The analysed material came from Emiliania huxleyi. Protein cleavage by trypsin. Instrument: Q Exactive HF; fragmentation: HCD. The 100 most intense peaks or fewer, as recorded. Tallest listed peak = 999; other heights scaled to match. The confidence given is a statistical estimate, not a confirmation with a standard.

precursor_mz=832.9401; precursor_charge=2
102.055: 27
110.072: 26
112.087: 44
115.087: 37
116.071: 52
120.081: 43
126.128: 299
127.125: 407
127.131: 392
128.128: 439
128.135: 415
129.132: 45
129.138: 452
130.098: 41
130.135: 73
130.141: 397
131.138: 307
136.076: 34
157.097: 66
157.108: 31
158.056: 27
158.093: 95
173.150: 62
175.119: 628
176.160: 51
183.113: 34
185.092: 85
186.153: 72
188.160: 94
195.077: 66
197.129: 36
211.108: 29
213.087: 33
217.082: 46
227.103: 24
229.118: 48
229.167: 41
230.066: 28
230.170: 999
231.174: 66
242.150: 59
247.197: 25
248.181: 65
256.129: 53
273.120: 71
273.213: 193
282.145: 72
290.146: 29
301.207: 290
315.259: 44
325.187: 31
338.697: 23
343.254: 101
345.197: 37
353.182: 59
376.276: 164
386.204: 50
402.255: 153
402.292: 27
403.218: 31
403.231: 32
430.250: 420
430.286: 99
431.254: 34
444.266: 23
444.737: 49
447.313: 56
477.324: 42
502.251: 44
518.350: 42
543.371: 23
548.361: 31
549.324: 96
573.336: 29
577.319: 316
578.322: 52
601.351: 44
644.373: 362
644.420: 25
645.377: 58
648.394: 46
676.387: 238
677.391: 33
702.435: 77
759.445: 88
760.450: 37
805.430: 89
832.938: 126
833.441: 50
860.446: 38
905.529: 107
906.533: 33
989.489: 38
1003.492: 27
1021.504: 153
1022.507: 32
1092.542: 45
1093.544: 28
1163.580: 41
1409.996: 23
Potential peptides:
1. (+229.16)-AEFVETDAAVLDR, probability 0.99
Backbone bonds with an ion: 11 of 12; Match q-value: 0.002; Precursor neutral mass: 1663.866 Da; Order not shown by the fragments: T6-D7
What each peak is: 102.055 (imm. E); 112.087 (imm. R-NH3); 120.081 (imm. F); 126.128 (tag reporter); 127.125 (tag reporter); 127.131 (tag reporter); 128.128 (tag reporter); 128.135 (tag reporter); 129.132 (tag reporter); 129.138 (tag reporter); 130.135 (tag reporter); 130.141 (tag reporter); 131.138 (tag reporter); 157.108 (y1-H2O); 158.093 (y1-NH3); 175.119 (y1); 211.108 (int VE-H2O); 217.082 (int TD); 229.118 (int VE); 230.170 (cleaved tag); 231.174 (cleaved tag isotope); 242.150 (int AAV); 273.120 (y2-NH3); 273.213 (a1); 290.146 (y2); 301.207 (b1); 386.204 (y3-NH3); 402.255 (a2); 403.231 (y3); 430.250 (b2); 431.254 (b2 isotope); 549.324 (a3); 573.336 (y5); 577.319 (b3); 578.322 (b3 isotope); 644.373 (y6); 645.377 (y6 isotope); 648.394 (a4); 676.387 (b4); 677.391 (b4 isotope); 805.430 (b5); 832.938 (p++); 833.441 (p++ isotope); 860.446 (y8); 989.489 (y9); 1003.492 (b7-H2O); 1021.504 (b7); 1022.507 (b7 isotope); 1092.542 (b8); 1093.544 (b8 isotope); 1163.580 (b9)